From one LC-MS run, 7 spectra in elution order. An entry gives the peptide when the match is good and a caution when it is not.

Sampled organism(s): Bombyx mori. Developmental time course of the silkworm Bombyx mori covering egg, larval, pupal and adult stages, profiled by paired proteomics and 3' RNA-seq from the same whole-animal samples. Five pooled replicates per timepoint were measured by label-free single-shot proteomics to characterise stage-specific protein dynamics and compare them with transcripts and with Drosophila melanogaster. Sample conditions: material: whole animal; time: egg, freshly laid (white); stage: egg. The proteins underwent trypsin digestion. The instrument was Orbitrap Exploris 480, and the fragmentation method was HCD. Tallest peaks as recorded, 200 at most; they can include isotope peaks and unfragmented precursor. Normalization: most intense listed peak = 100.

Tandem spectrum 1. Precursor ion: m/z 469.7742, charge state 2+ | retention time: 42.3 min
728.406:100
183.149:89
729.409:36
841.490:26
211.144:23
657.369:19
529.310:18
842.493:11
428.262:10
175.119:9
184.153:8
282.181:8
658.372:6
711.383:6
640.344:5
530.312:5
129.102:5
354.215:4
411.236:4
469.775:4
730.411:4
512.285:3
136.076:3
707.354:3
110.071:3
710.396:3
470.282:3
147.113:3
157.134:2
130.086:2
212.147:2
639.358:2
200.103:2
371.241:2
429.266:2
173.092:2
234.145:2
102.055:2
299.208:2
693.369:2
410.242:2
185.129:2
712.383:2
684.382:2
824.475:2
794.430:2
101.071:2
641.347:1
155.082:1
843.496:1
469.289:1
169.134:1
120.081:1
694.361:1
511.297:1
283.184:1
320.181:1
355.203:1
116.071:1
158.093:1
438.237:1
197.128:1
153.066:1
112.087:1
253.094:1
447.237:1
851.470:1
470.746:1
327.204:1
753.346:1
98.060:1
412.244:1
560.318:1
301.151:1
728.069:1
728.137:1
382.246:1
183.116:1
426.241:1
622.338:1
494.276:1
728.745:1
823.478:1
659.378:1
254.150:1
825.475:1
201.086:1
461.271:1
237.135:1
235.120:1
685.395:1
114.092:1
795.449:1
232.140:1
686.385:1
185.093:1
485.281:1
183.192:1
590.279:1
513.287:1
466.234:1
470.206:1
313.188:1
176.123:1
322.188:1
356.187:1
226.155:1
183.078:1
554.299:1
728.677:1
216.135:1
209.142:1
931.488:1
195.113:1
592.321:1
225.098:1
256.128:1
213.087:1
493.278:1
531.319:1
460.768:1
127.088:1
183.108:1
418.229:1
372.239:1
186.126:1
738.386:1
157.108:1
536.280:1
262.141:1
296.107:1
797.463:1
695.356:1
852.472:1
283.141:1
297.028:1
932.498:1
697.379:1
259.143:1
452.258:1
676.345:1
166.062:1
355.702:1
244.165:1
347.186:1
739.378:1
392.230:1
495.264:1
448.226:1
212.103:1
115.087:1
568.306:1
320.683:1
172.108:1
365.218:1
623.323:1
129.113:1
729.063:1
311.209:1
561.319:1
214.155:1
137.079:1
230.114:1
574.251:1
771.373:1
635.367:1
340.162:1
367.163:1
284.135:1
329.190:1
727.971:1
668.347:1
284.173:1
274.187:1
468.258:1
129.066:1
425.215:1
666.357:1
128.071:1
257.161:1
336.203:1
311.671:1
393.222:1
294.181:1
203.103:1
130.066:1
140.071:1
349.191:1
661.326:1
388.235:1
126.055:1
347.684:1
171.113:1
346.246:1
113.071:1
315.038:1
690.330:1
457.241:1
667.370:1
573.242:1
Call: PIAQTGPVR, 0.99
Intensity explained: 75%
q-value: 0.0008
Precursor neutral mass: 937.534 Da
Marked peaks:
ion	m/z
y1+	175.119
y2+	274.187
y3+	371.241
y4+	428.262
y5+	529.310
y6+	657.369
y6++	329.190
y7+	728.406
y8+	841.490
b2+	211.144
b3+	282.181
b4+	410.242
b6+	568.306
y1-H2O+	157.108
y1-NH3+	158.093
y2-NH3+	257.161
y3-NH3+	354.215
y4-NH3+	411.236
y5-NH3+	512.285
y6-H2O+	639.358
y6-NH3+	640.344
y6-H2O++	320.181
y7-H2O+	710.396
y7-NH3+	711.383
y8-H2O+	823.478
b4-H2O+	392.230
b5-H2O+	493.278
a2+	183.149
a4+	382.246
precursor-H2O++	460.768
precursor++	469.775
GP-CO internal	127.088
GP internal	155.082
IA-CO internal	157.134
PV-CO internal	169.134
AQ-CO internal	172.108
IA internal	185.129
PV internal	197.128
AQ internal	200.103
QT-H2O internal	212.103
QT internal	230.114
GPV internal	254.150
TGP internal	256.128
AQT-H2O internal	283.141
AQT internal	301.151
IAQ internal	313.188
Imm-Q	101.071
Imm-R-NH3	112.087
Imm-R	129.113
y1+ iso1	176.123
a2+ iso1	184.153
b2+ iso1	212.147
b3+ iso1	283.184
y6-H2O++ iso1	320.683
y4+ iso1	429.266
y5-NH3+ iso1	513.287
y5+ iso1	530.312
y5+ iso2	531.319
y6-NH3+ iso1	641.347
y6+ iso1	658.372
y6+ iso2	659.378
y7-NH3+ iso1	712.383
y8+ iso1	842.493
y8+ iso2	843.496

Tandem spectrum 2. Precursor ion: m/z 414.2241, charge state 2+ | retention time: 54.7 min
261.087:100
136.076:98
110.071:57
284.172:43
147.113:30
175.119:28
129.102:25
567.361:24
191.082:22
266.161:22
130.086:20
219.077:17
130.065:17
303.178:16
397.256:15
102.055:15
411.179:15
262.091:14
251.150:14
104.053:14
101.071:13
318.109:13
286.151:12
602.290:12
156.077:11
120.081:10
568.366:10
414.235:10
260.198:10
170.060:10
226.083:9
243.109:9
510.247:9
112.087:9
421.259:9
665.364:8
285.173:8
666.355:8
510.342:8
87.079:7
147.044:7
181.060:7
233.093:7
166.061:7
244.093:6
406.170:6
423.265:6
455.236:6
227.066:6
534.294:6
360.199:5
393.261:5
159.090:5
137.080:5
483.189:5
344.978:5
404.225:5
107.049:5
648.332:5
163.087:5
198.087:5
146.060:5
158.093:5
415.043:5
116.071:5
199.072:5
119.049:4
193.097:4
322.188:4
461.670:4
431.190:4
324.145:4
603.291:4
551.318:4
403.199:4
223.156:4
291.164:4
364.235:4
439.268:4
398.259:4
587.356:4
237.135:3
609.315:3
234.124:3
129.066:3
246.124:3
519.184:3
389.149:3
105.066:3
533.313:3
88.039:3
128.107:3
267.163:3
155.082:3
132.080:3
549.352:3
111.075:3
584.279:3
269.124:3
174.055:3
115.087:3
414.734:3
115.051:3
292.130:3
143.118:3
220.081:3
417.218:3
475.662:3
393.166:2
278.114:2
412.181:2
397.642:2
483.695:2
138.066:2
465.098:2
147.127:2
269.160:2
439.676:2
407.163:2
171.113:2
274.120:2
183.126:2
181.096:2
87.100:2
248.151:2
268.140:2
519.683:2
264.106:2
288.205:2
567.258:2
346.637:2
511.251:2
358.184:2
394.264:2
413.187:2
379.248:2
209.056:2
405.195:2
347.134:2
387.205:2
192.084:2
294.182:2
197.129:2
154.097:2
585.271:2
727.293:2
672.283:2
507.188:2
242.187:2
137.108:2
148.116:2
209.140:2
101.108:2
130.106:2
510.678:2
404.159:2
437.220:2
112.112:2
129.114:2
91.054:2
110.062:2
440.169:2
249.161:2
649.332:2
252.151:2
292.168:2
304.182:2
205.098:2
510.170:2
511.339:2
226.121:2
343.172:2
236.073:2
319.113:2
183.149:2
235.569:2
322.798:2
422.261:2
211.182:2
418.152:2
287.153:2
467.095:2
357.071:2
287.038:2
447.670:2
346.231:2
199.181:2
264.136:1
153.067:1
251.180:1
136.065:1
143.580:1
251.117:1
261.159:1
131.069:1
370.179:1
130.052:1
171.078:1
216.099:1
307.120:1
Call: YN[Ammonia-loss]GLIHK, 0.65
Precursor neutral mass: 826.434 Da
Marked peaks:
ion	m/z
y1+	147.113
y2+	284.172
y3+	397.256
y4+	510.342
y5+	567.361
b2+	261.087
b3+	318.109
b4+	431.190
y1-H2O+	129.102
y1-NH3+	130.086
y2-H2O+	266.161
y3-H2O+	379.248
a2+	233.093
a4+	403.199
GL-CO internal	143.118
GL internal	171.113
IH-CO internal	223.156
IH internal	251.150
LIH internal	364.235
GLIH internal	421.259
Imm-K	101.108
Imm-H	110.071
Imm-Y	136.076
Imm-H iso1	111.075
Imm-Y iso1	137.080
y1+ iso1	148.116
IH internal iso1	252.151
b2+ iso1	262.091
y2-H2O+ iso1	267.163
y2+ iso1	285.173
b3+ iso1	319.113
y3+ iso1	398.259
GLIH internal iso1	422.261
y5+ iso1	568.366

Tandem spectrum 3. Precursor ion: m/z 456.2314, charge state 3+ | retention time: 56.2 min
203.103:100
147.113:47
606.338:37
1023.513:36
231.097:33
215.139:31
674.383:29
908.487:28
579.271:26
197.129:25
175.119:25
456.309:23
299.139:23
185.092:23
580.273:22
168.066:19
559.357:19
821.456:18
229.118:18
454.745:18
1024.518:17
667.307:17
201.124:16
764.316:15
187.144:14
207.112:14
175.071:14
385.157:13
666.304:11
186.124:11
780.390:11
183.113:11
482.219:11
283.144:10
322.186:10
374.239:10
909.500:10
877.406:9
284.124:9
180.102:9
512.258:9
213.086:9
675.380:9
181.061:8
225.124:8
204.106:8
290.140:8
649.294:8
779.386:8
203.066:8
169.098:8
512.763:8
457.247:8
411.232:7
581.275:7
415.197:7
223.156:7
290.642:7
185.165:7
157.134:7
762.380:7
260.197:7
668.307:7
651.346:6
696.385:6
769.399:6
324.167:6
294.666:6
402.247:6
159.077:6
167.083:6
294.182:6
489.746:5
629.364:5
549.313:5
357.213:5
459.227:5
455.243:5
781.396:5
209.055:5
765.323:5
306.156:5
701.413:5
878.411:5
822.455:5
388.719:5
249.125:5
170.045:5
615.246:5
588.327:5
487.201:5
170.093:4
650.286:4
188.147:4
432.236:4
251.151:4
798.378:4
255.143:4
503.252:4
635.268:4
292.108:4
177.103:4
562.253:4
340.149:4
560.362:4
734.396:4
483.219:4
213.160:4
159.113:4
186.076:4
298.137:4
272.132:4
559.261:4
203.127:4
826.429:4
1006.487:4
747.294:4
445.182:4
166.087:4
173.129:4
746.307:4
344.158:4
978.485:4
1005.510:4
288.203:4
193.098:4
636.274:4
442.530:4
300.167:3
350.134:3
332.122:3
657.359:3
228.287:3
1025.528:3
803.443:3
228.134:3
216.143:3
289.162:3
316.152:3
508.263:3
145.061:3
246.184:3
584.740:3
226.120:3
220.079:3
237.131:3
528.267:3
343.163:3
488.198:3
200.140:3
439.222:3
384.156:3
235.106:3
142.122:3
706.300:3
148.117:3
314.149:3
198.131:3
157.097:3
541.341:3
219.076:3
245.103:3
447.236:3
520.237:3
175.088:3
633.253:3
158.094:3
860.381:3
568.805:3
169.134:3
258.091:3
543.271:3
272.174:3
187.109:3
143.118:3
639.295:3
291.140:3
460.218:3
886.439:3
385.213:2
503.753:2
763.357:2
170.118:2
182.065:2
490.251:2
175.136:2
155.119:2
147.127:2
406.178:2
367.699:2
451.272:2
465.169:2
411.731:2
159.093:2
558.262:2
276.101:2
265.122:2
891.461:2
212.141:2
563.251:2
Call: TEIDSFDK[Carbamidomethyl]NLK, 0.75
Precursor neutral mass: 1365.672 Da
Marked peaks:
ion	m/z
y1+	147.113
y2+	260.197
y3+	374.239
y4+	559.357
y5+	674.383
y6+	821.456
y6++	411.232
y7+	908.487
y8+	1023.513
y8++	512.258
y9++	568.805
b2+	231.097
y3-NH3+	357.213
y5-NH3+	657.359
y6-H2O+	803.443
y7-NH3+	891.461
y8-H2O+	1005.510
y8-NH3+	1006.487
y8-H2O++	503.252
b2-H2O+	213.086
a2+	203.103
IDS internal	316.152
DSF-H2O internal	332.122
DSF internal	350.134
DK[Carbamidomethyl]N internal	415.197
y1+ iso1	148.117
a2+ iso1	204.106
y6++ iso1	411.731
y8-H2O++ iso1	503.753
y8++ iso1	512.763
y4+ iso1	560.362
y5+ iso1	675.380
y6+ iso1	822.455
y8+ iso1	1024.518
y8+ iso2	1025.528

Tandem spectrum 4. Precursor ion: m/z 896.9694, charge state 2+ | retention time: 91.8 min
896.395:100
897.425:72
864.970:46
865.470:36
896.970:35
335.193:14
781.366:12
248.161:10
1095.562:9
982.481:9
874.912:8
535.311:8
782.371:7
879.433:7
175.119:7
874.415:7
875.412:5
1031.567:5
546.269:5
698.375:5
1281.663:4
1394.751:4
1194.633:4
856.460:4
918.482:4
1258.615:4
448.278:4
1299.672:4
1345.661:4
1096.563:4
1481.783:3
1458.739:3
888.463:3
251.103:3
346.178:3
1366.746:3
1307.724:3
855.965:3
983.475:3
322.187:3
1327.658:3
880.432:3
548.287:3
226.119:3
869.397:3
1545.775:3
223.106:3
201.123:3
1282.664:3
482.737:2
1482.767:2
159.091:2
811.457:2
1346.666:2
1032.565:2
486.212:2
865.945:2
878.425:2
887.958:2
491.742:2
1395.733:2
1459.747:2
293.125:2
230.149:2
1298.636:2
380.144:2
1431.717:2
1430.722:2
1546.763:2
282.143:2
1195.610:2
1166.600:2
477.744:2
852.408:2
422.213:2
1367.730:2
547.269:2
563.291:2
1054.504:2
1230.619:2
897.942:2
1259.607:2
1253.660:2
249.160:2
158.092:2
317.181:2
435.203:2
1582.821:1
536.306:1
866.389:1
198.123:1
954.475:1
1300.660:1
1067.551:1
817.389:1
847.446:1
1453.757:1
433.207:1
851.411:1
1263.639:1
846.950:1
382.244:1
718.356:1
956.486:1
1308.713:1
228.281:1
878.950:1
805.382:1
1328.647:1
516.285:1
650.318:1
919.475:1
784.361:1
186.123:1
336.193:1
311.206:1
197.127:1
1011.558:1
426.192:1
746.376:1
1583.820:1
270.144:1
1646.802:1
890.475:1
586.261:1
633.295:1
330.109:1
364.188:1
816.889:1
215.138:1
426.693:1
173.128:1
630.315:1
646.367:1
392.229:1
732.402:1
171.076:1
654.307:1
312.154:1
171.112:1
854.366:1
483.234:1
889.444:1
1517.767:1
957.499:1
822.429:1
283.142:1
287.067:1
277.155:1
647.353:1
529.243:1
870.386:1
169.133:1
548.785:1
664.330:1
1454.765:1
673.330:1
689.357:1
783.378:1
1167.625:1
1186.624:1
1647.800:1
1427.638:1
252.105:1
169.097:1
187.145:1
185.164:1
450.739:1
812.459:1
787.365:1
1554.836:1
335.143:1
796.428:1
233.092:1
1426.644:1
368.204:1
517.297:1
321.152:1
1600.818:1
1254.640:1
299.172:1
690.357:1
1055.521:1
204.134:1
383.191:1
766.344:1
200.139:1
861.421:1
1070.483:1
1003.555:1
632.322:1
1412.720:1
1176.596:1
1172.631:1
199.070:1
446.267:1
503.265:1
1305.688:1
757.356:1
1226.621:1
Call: none found
Precursor neutral mass: 1791.924 Da

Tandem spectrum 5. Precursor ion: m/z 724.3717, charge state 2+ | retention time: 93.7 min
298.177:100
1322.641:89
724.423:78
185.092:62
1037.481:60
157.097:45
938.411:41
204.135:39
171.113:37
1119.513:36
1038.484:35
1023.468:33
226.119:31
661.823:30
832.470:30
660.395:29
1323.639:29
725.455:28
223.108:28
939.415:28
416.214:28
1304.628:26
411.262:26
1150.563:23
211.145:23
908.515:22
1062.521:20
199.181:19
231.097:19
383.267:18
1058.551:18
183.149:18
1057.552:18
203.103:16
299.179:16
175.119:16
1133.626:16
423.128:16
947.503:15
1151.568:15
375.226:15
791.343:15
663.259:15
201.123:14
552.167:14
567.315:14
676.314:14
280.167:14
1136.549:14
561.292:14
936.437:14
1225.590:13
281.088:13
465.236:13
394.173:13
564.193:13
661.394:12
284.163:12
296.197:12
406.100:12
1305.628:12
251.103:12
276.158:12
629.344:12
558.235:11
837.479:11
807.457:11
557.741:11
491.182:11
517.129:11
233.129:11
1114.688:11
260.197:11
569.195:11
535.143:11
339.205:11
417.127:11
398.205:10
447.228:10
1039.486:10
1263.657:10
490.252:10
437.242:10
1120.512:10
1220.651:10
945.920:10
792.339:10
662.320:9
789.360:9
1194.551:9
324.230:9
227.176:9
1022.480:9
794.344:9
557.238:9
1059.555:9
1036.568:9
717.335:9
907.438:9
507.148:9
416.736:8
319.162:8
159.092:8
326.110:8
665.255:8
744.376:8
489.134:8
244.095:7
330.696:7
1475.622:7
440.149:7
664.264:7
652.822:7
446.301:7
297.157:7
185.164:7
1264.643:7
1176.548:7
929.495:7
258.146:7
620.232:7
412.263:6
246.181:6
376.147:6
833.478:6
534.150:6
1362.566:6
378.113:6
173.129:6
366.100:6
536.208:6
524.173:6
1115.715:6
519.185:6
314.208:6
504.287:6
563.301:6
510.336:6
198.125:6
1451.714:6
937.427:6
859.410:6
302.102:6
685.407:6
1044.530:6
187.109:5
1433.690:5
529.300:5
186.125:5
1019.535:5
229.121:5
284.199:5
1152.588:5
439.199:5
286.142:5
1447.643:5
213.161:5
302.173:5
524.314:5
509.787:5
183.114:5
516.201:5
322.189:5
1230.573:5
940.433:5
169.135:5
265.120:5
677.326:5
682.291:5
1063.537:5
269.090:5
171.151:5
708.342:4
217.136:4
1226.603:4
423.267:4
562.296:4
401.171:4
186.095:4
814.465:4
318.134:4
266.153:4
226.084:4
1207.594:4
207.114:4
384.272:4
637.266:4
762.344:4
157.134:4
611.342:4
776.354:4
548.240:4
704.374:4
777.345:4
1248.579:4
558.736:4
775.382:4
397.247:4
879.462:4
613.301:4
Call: SPLIVFN[Deamidated]DADVEK, 0.55; or SPLVIFN[Deamidated]DADVEK, 0.20
Precursor neutral mass: 1446.729 Da
Marked peaks under the best match:
ion	m/z
y2+	276.158
y3+	375.226
y4+	490.252
y5+	561.292
y6+	676.314
y7+	791.343
y8+	938.411
y9+	1037.481
y10+	1150.563
y11+	1263.657
b2+	185.092
b3+	298.177
b4+	411.262
b5+	510.336
y2-H2O+	258.146
b3-H2O+	280.167
a2+	157.097
a4+	383.267
ADV internal	286.142
N[Deamidated]DA internal	302.102
PLI internal	324.230
N[Deamidated]DAD internal	417.127
b2+ iso1	186.095
b3+ iso1	299.179
a4+ iso1	384.272
b4+ iso1	412.263
y5+ iso1	562.296
y7+ iso1	792.339
y8+ iso1	939.415
y9+ iso1	1038.484
y9+ iso2	1039.486
y10+ iso1	1151.568

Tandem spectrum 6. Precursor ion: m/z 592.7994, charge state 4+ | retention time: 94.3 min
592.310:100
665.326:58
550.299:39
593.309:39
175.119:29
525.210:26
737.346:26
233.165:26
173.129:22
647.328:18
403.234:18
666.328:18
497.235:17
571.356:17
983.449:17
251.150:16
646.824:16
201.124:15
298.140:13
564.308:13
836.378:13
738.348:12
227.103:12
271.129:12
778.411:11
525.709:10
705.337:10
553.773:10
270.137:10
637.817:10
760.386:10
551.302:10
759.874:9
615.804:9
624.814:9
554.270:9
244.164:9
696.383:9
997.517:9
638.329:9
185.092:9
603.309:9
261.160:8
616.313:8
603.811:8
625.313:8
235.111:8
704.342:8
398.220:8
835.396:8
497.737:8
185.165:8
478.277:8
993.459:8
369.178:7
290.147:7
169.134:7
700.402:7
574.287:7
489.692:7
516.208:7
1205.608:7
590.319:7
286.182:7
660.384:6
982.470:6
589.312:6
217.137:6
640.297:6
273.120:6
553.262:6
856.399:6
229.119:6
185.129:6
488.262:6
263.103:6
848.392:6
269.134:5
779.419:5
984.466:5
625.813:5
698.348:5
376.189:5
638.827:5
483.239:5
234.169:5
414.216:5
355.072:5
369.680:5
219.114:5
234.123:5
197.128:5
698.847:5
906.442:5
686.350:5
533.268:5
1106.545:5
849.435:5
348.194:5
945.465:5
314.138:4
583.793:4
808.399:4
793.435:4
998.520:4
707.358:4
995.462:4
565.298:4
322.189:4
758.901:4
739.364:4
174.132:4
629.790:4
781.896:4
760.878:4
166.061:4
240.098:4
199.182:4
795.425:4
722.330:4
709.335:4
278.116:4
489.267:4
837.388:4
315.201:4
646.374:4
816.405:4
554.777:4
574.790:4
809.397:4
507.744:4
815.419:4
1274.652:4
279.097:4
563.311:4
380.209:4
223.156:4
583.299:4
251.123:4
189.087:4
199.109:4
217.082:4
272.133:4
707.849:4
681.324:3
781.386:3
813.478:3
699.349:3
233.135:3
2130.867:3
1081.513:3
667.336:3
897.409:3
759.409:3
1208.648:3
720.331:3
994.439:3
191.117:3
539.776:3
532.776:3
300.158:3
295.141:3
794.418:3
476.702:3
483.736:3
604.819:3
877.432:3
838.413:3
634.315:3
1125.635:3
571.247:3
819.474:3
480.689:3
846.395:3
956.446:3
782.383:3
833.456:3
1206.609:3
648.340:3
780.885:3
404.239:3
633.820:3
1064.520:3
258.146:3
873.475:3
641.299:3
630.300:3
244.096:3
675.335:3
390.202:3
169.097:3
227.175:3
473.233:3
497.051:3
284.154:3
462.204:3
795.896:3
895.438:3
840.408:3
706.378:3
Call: FIHSENQHLVSPEALDFLDR picked at isotope +1, 0.99
Intensity explained: 31%
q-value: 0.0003
Precursor neutral mass: 2367.168 Da (M+1 peak)
Marked peaks:
ion	m/z
y1+	175.119
y2+	290.147
y3+	403.234
y4+	550.299
y5+	665.326
y6+	778.411
b2+	261.160
b3+	398.220
b7+	856.399
b8+	993.459
b8++	497.235
b9+	1106.545
b9++	553.773
b10+	1205.608
b10++	603.309
b11++	646.824
b13++	759.874
y2-NH3+	273.120
y4-NH3+	533.268
b3-H2O+	380.209
b4-H2O++	234.123
b11-H2O++	637.817
b12-H2O++	686.350
a2+	233.165
PEA internal	298.140
ALD internal	300.158
SPE internal	314.138
LDF internal	376.189
QHLV internal	478.277
a2+ iso1	234.169
y3+ iso1	404.239
b8++ iso1	497.737
y4+ iso1	551.302
b9++ iso1	554.270
b9++ iso2	554.777
b10++ iso1	603.811
b11++ iso1	647.328
y5+ iso1	666.328
y5+ iso2	667.336
y6+ iso1	779.419
b10+ iso1	1206.609

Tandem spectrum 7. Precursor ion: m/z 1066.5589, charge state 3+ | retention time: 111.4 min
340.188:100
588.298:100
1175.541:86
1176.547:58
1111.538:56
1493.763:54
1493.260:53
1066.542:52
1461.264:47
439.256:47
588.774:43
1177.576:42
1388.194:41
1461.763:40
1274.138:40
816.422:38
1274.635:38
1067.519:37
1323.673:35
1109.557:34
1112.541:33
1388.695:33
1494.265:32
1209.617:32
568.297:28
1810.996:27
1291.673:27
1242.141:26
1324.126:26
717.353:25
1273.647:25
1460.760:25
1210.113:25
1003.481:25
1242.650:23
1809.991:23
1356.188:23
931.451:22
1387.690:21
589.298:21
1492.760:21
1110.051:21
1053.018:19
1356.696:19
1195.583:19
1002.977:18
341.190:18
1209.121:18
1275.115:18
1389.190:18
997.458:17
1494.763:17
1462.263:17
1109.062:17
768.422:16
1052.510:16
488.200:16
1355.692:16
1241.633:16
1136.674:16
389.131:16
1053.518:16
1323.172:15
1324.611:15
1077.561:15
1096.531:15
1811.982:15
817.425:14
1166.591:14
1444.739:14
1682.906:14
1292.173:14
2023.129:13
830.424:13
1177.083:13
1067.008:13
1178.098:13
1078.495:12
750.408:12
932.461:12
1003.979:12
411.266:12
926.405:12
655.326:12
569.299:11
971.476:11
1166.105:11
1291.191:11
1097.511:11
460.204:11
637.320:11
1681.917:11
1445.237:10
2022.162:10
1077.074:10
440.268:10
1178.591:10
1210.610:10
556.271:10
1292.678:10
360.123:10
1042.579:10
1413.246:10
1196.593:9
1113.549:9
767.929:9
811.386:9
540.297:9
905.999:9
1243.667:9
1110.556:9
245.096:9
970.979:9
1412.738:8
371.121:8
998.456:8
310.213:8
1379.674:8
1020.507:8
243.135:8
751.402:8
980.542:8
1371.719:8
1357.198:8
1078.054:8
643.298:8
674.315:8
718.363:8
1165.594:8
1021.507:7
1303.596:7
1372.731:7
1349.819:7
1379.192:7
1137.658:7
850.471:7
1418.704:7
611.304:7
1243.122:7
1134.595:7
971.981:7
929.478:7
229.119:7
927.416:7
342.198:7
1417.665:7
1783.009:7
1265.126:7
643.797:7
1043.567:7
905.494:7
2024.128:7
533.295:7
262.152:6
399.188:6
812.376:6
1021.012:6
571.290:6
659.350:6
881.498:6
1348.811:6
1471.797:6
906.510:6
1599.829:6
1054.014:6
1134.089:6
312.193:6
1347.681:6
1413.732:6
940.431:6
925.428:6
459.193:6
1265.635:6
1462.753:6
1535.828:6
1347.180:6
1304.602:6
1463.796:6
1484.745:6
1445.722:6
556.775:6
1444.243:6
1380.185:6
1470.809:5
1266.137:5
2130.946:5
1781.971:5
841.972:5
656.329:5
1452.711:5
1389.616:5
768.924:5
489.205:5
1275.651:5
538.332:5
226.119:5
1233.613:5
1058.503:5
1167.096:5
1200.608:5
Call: VIPLEVESILVRPTEAFQPM[Oxidation]DVEPQTSR picked at isotope +1, 0.98
Intensity explained: 54%
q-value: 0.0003
Precursor neutral mass: 3196.655 Da (M+1 peak)
Marked peaks:
ion	m/z
y2+	262.152
y6+	717.353
y7+	816.422
y8+	931.451
y9+	1078.495
y10+	1175.541
y11+	1303.596
y17++	1002.977
y18++	1052.510
y19++	1109.062
y20++	1165.594
y21++	1209.121
y22++	1273.647
y23++	1323.172
y24++	1387.690
y25++	1444.243
y26++	1492.760
b3+	310.213
b12+	1348.811
b18+	2022.162
y5-NH3+	571.290
y10-CH4SO+	1111.538
y11-H2O++	643.298
y17-CH4SO++	970.979
y21-NH3++	1200.608
y22-CH4SO++	1241.633
y22-NH3++	1265.126
y24-CH4SO++	1355.692
y24-NH3++	1379.192
y26-CH4SO++	1460.760
PLE internal	340.188
PM[Oxidation]D internal	360.123
PTEA internal	399.188
PLEV internal	439.256
PM[Oxidation]DV internal	459.193
PLEVE internal	568.297
PTEAFQ internal	674.315
PLE internal iso1	341.190
PLEVE internal iso1	569.299
y11-H2O++ iso1	643.797
y6+ iso1	718.363
y7+ iso1	817.425
y8+ iso1	932.461
y17-CH4SO++ iso1	971.476
y17-CH4SO++ iso2	971.981
y17++ iso1	1003.481
y17++ iso2	1003.979
y18++ iso1	1053.018
y18++ iso2	1053.518
y18++ iso3	1054.014
y19++ iso1	1109.557
y19++ iso2	1110.051
y19++ iso3	1110.556
y10-CH4SO+ iso1	1112.541
y10-CH4SO+ iso2	1113.549
y20++ iso1	1166.105
y10+ iso1	1176.547
y21++ iso1	1209.617
y21++ iso2	1210.113
y21++ iso3	1210.610
y22-CH4SO++ iso1	1242.141
y22-CH4SO++ iso2	1242.650
y22-NH3++ iso1	1265.635
y22-NH3++ iso2	1266.137
y11+ iso1	1304.602
y23++ iso1	1323.673
b12+ iso1	1349.819
y24-CH4SO++ iso1	1356.188
y24-CH4SO++ iso2	1356.696
y24-CH4SO++ iso3	1357.198
y24++ iso1	1388.194
y24++ iso2	1388.695
y24++ iso3	1389.190
y25++ iso1	1444.739
y25++ iso2	1445.237
y26-CH4SO++ iso1	1461.264
y26-CH4SO++ iso2	1461.763
y26-CH4SO++ iso3	1462.263
y26++ iso1	1493.260
y26++ iso2	1493.763
y26++ iso3	1494.265